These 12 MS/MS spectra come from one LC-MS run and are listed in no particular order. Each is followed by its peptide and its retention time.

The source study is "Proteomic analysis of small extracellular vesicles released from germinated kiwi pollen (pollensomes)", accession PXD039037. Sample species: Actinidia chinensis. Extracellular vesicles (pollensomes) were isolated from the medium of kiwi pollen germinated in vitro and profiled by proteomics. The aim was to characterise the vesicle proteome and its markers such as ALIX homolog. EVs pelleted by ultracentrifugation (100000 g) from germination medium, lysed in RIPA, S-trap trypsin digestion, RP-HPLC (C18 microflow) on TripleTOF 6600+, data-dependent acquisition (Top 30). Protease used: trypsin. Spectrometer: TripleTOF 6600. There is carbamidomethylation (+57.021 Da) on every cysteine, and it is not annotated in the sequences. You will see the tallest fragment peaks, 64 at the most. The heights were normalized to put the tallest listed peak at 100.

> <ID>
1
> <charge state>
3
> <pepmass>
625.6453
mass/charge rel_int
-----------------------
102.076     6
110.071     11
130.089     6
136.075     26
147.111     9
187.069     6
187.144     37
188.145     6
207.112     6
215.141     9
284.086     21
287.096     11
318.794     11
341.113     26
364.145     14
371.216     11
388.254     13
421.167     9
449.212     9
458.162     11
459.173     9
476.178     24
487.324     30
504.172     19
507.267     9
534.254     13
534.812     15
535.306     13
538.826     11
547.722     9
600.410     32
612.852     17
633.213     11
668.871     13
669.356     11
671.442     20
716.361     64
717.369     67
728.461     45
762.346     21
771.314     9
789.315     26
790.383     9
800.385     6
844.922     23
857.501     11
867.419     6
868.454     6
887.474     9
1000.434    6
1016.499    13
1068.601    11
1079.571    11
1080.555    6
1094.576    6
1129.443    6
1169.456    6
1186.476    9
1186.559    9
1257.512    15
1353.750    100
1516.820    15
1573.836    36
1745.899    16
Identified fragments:
mz,ion
147.111,y1 +K
388.254,y3 +QL
487.324,y4 +V
600.410,y5 +I
671.442,y6 +A
728.461,y7 +G
857.501,y8 +E
1068.601,y10 +PN
534.812,y10^2+
612.852,y11^2+ +R
1353.750,y12 +E
1516.820,y13 +Y
1573.836,y14 +G
844.922,y15^2+ +D
1745.899,y16 +G
187.069,b2 +EG
130.089,y1-NH3
668.871,y12-NH3^2+
284.086,b3-H2O
341.113,b4-H2O
504.172,b5-H2O
633.213,b6-H2O
789.315,b7-H2O
1129.443,b10-H2O
1186.476,b11-H2O
1257.512,b12-H2O
449.212,int(YER)
136.075,imm Y
Peptide call: EGDGYERPNEGAIVQLK
ID confidence: 99%
RT (min): 25.8

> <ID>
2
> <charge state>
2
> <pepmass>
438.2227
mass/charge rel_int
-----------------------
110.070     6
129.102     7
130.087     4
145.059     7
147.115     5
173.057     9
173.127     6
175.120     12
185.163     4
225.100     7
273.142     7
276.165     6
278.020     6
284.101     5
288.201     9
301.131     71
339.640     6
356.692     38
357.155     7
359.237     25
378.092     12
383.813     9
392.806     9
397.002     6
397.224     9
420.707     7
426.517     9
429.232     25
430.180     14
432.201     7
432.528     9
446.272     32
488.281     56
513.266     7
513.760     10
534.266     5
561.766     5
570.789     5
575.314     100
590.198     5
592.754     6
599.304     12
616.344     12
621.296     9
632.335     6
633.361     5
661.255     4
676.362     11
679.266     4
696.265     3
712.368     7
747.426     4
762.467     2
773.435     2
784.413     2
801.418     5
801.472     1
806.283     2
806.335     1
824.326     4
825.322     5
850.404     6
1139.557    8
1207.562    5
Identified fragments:
mz,ion
175.120,y1 +R
276.165,y2 +T
446.272,y4 +GL
575.314,y5 +E
712.368,y6 +H
356.692,y6^2+
301.131,b2 +YH
430.180,b3 +E
110.070,imm H
Peptide call: YHEGLTR
ID confidence: 98%
RT (min): 14.2

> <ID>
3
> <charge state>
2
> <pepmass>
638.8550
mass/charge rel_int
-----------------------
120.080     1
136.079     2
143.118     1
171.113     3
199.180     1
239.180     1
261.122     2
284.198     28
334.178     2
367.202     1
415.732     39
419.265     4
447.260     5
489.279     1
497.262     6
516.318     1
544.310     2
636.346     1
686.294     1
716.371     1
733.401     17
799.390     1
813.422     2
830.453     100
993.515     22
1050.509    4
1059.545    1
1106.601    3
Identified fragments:
mz,ion
489.279,y4
636.346,y5 +F
733.401,y6 +P
367.202,y6^2+
830.453,y7 +P
415.732,y7^2+
993.515,y8 +Y
497.262,y8^2+
1106.601,y9 +I
171.113,b2 +GL
284.198,b3 +I
447.260,b4 +Y
544.310,b5 +P
716.371,y6-NH3
813.422,y7-NH3
143.118,a2
419.265,a4
516.318,a5
261.122,int(YP)
120.080,imm F
Peptide call: GLIYPPFSNIR
ID confidence: 99%
RT (min): 37.3

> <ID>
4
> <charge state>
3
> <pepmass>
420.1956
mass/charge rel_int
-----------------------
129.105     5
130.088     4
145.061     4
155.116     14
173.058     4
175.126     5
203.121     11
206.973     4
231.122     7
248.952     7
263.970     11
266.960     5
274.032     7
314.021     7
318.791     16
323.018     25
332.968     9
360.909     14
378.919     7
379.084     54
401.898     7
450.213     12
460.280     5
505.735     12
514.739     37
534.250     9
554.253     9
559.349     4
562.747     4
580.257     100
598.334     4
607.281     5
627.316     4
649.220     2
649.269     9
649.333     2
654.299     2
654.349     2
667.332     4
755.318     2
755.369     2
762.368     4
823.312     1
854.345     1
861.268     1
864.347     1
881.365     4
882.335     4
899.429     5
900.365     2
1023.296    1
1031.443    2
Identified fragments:
mz,ion
534.250,y5
649.269,y6 +D
762.368,y7 +L
899.429,y8 +H
450.213,y8^2+
514.739,y9^2+ +E
580.257,y10^2+ +M
130.088,y1-NH3
505.735,y9-H2O^2+
203.121,a2
Peptide call: VMEHLDDGTNK
ID confidence: 99%
RT (min): 16.4

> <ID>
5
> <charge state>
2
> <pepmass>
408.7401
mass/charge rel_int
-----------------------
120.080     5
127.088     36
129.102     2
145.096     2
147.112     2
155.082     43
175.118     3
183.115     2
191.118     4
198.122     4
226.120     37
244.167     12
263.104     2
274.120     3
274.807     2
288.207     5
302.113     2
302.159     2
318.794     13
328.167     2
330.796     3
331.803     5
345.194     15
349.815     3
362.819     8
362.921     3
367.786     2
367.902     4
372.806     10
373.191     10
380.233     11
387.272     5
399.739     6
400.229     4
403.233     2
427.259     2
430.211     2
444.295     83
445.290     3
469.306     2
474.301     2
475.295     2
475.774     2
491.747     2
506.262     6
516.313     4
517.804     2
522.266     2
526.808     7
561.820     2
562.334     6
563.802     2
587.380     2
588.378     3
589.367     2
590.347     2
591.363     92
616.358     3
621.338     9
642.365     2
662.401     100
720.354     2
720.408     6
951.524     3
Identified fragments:
mz,ion
175.118,y1 +R
288.207,y2 +L
387.272,y3 +V
444.295,y4 +G
591.363,y5 +F
662.401,y6 +A
380.233,y7^2+ +P
155.082,b2 +GP
226.120,b3 +A
373.191,b4 +F
430.211,b5 +G
642.365,b7 +VL
127.088,a2
198.122,a3
345.194,a4
399.739,precursor-H2O^2+
400.229,precursor-NH3^2+
120.080,imm F
Peptide call: GPAFGVLR
ID confidence: 99%
RT (min): 28.8

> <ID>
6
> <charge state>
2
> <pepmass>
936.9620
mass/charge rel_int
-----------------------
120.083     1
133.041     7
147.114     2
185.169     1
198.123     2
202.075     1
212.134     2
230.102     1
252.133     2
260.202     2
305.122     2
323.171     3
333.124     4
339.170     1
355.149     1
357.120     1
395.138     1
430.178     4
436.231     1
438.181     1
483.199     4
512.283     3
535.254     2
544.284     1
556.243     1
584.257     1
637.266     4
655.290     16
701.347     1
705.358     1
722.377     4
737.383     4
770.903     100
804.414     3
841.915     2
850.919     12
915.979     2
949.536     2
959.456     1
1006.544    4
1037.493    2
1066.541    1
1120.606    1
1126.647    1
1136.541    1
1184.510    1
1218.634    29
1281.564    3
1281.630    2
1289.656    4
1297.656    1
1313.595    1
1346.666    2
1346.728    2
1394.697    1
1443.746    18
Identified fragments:
mz,ion
147.114,y1 +K
260.202,y2 +I
737.383,y6
949.536,y8 +IV
1006.544,y9 +G
1218.634,y11 +PD
1289.656,y12 +A
1443.746,y14 +PG
722.377,y14^2+
770.903,y15^2+ +P
850.919,y16^2+ +C
333.124,b3 +TAC
430.178,b4 +P
584.257,b6 +PG
655.290,b7 +A
1136.541,b12
841.915,y16-H2O^2+
637.266,b7-H2O
305.122,a3
252.133,int(PPG)
323.171,int(PPGA)
535.254,int(PPGAPD)
120.083,imm F
Peptide call: TACPPGAPDGIVSNFEIK
ID confidence: 99%
RT (min): 34.2

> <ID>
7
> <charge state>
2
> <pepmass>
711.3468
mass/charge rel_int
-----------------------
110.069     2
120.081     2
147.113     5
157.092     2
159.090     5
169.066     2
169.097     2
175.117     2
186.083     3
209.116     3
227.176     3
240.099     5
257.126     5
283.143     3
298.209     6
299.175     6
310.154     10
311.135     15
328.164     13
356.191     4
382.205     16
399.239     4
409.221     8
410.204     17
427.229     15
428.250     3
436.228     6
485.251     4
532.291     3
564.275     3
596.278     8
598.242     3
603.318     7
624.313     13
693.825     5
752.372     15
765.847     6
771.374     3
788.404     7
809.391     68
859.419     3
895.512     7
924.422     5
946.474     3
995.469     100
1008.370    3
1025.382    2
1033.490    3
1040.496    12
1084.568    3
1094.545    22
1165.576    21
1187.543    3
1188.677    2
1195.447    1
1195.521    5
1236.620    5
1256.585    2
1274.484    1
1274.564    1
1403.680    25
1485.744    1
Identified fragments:
mz,ion
175.117,y1 +R
436.228,y3 +FN
624.313,y5 +ST
752.372,y7 +GA
809.391,y8 +G
995.469,y9 +W
1094.545,y10 +V
1165.576,y11 +A
1236.620,y12 +A
257.126,b3 +QGA
328.164,b4 +A
427.229,b5 +V
240.099,b3-NH3
310.154,b4-H2O
311.135,b4-NH3
409.221,b5-H2O
410.204,b5-NH3
596.278,b6-NH3
399.239,a5
299.175,int(GAAV)
120.081,imm F
159.090,imm W
Peptide call: QGAAVWGGASTFNR
ID confidence: 99%
RT (min): 28.6

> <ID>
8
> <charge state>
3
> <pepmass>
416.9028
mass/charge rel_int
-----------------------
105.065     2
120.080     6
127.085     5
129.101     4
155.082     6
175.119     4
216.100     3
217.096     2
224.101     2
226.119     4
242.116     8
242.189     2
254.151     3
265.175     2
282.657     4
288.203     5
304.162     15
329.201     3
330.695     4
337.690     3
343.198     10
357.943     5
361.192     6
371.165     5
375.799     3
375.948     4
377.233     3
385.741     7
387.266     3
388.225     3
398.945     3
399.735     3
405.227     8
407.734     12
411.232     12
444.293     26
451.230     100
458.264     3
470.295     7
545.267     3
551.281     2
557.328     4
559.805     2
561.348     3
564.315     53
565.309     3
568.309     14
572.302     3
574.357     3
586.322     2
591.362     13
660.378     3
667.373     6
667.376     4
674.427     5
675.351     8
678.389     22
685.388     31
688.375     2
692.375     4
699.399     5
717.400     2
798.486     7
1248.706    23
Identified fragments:
mz,ion
175.119,y1 +R
304.162,y2 +E
451.230,y3 +F
226.119,y3^2+
564.315,y4 +L
282.657,y4^2+
692.375,y5 +Q
568.309,y9^2+
242.189,b2 +LK
470.295,b4 +EV
557.328,b5 +S
685.388,b6 +Q
343.198,b6^2+
399.735,b7^2+ +L
675.351,y5-NH3
337.690,y5-H2O^2+
667.376,b6-H2O
411.232,precursor-NH3^3+
216.100,int(SQ)
120.080,imm F
Peptide call: LKEVSQLFER
ID confidence: 99%
RT (min): 28.4

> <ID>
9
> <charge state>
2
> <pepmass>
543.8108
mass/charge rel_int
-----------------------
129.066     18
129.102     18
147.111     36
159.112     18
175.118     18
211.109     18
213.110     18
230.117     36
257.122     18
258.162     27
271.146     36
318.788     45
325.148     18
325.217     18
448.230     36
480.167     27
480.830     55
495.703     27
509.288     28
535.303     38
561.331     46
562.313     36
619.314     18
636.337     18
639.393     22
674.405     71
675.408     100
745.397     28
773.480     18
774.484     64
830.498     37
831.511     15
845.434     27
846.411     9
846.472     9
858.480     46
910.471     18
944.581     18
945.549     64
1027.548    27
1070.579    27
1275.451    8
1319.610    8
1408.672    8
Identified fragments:
mz,ion
147.111,y1 +K
561.331,y5
674.405,y6 +I
773.480,y7 +V
830.498,y8 +G
257.122,b3 +AAN
639.393,b7
129.102,y1-H2O
535.303,precursor-NH3^2+
Peptide call: AANGVIIATEK
ID confidence: 99%
RT (min): 22.2

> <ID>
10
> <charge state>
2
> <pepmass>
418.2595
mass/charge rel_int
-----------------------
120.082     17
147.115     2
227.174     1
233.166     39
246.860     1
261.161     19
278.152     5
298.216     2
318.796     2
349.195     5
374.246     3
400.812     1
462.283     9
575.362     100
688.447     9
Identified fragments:
mz,ion
147.115,y1 +K
278.152,y2 +M
349.195,y3 +A
462.283,y4 +L
575.362,y5 +L
688.447,y6 +I
261.161,b2 +FI
374.246,b3 +L
233.166,a2
298.216,int(LLA)
120.082,imm F
Peptide call: FILLAMK
ID confidence: 99%
RT (min): 36.7

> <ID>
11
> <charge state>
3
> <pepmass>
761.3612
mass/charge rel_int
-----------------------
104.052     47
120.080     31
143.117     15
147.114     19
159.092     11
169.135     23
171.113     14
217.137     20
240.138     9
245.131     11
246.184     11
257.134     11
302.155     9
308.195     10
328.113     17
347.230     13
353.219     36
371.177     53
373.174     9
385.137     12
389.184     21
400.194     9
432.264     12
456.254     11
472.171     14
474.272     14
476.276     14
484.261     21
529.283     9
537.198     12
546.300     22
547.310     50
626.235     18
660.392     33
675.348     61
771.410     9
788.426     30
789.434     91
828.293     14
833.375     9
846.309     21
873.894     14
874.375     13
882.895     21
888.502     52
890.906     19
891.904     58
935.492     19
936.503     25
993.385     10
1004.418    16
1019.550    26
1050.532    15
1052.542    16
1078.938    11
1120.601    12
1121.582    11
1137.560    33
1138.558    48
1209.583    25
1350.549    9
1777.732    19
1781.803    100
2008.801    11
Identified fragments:
mz,ion
147.114,y1 +K
246.184,y2 +V
432.264,y3 +W
546.300,y4 +N
675.348,y5 +E
788.426,y6 +I
935.492,y7 +F
1050.532,y8 +D
1137.560,y9 +S
890.906,y16^2+
171.113,b2 +GL
302.155,b3 +M
389.184,b4 +S
529.283,y4-NH3
771.410,y6-NH3
833.375,y15-H2O^2+
371.177,b4-H2O
484.261,b5-H2O
143.117,a2
328.113,int(PDD)
385.137,int(PDDG)
472.171,int(PDDGS)
104.052,imm M
120.080,imm F
159.092,imm W
Peptide call: GLMSIPDDGSTASDFIENWVK
ID confidence: 99%
RT (min): 43.4

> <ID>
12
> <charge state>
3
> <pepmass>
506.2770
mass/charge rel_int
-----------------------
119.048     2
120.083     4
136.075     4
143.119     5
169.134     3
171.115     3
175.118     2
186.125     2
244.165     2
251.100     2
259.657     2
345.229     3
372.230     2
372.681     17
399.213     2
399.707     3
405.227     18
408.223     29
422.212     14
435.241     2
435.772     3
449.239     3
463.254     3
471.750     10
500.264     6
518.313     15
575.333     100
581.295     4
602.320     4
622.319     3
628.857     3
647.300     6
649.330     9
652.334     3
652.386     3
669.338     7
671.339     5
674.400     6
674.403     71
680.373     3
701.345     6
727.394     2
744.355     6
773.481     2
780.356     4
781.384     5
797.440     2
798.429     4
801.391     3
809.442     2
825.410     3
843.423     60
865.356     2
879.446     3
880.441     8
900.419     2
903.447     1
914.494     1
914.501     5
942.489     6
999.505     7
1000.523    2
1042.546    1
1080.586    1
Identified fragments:
mz,ion
175.118,y1 +R
405.227,y3 +MV
518.313,y4 +I
259.657,y4^2+
575.333,y5 +G
674.403,y6 +V
773.481,y7 +V
435.772,y8^2+ +P
628.857,y11^2+ +KEE
647.300,b5
744.355,b6 +P
372.681,b6^2+
843.423,b7 +V
422.212,b7^2+
942.489,b8 +V
471.750,b8^2+
999.505,b9 +G
500.264,b9^2+
622.319,b11^2+ +IM
825.410,b7-H2O
914.494,a8
581.295,int(PKEEP)
136.075,imm Y
Peptide call: YPKEEPVVGIMVR
ID confidence: 99%
RT (min): 29.9